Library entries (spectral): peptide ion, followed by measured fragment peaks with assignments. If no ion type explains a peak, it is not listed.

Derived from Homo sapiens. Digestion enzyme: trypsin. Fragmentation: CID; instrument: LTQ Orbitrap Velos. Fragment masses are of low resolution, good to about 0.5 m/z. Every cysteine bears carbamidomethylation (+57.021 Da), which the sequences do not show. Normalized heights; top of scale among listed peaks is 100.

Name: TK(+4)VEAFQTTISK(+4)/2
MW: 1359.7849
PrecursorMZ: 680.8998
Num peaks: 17
234.16 10 b2
444.24 9 b4-H2O
462.29 11 b4
515.25 9 b5-H2O
553.30 15 y5
808.48 13 b7
828.48 39 y7
829.49 19 y7 isotope
891.39 24 b8-H2O
899.44 42 y8
909.47 10 b8
1010.40 11 b9
1028.45 64 y9
1029.40 50 y9 isotope
1123.55 11 b10
1127.53 100 y10
1128.53 71 y10 isotope
Est. probability: 99%